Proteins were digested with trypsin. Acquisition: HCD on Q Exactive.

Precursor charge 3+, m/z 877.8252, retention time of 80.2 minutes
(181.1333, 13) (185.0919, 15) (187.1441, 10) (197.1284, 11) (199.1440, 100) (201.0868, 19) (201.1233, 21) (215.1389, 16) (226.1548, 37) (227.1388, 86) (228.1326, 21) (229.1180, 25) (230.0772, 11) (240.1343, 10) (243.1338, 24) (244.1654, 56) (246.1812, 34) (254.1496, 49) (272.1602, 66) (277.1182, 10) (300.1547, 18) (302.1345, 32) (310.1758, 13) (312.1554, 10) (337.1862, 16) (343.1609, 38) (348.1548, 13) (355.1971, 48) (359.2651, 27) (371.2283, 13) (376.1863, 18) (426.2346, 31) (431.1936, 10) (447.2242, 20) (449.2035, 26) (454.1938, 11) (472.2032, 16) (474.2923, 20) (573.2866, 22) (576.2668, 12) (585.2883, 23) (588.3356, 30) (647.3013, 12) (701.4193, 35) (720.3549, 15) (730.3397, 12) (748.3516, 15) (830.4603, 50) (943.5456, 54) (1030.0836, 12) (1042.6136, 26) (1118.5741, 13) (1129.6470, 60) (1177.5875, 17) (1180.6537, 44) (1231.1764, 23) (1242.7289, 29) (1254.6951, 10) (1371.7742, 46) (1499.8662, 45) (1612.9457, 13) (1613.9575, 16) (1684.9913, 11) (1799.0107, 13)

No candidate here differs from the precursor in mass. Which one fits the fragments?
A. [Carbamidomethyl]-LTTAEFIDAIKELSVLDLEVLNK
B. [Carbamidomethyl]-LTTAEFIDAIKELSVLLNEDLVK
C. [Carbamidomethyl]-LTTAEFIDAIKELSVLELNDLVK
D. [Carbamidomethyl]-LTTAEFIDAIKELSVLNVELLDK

Answer: C
Ion types: b and y; matched: 15 for A, 18 for B, 20 for C and 15 for D.

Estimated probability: 0.85
Assignments: 272.1602 = b2; 1129.6470 = y10; 244.1654 = a2; 943.5456 = y8; 830.4603 = y7; 254.1496 = b2-H2O; 355.1971 = b3-H2O; 1371.7742 = y12; 1499.8662 = y13; 1180.6537 = y21^2; 343.1609 = LND internal; 701.4193 = y6; 246.1812 = y2; 302.1345 = TAE internal; 426.2346 = b4-H2O; 588.3356 = y5; 1242.7289 = y11; 359.2651 = y3; 449.2035 = TAEF internal; 1042.6136 = y9; 229.1180 = ID internal; 243.1338 = EL internal; 1231.1764 = y22^2; 573.2866 = b5; 201.1233 = LS internal; 228.1326 = LN internal; 474.2923 = y4; 447.2242 = FIDA internal; 201.0868 = AE internal; 376.1863 = FID internal; 300.1547 = IDA internal; 1613.9575 = y14 iso1; 472.2032 = ELND internal; 215.1389 = EL-CO internal; 720.3549 = b6; 348.1548 = AEF internal; 1612.9457 = y14; 1799.0107 = y16; 371.2283 = IKE internal; 1030.0836 = y18^2; 230.0772 = ND internal; 277.1182 = EF internal